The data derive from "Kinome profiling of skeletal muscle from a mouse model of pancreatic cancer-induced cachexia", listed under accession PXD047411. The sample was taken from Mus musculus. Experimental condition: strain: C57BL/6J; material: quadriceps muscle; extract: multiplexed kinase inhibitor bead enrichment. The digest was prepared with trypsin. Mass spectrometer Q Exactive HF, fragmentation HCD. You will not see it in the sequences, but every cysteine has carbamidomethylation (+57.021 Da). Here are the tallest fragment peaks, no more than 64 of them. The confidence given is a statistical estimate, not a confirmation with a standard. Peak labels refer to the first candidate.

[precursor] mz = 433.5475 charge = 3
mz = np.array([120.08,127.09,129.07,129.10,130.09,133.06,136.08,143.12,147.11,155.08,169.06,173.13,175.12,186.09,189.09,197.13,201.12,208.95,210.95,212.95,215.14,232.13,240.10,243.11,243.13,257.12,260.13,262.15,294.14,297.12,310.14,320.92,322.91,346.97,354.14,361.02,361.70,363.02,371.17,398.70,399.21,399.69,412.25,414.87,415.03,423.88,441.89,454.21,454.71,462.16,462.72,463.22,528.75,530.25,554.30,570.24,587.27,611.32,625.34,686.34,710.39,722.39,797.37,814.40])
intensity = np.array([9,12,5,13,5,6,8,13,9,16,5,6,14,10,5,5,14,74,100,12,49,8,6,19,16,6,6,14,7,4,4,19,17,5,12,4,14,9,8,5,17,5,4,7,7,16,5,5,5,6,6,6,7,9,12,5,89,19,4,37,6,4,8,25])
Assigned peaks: 175.12 -> y1 +R, 262.15 -> y2 +S, 399.21 -> y3 +H, 530.25 -> y4 +M, 587.27 -> y5 +G, 294.14 -> y5++, 686.34 -> y6 +V, 814.40 -> y7 +Q, 528.75 -> y10++ +GGQ, 243.13 -> b2 +LE, 570.24 -> y5-NH3, 797.37 -> y7-NH3, 398.70 -> y7-H2O++, 462.72 -> y8-H2O++, 463.22 -> y8-NH3++, 215.14 -> a2, 243.11 -> GGQ internal, 371.17 -> GGQQ internal
Proposed peptide: LEGGQQVGMHSR (confidence 99%)
Modified residues: none
Chemical formula: C52H87N19O18S
Monoisotopic mass: 1297.6197 Da
Error: +0.7 ppm
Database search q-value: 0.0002
Source protein: Serine/threonine-protein kinase Nek9 (Nek9, Q8K1R7)
Location: 939-950
Taxon: Mus musculus
Stretches of unproven order: L1-E2, G3-Q5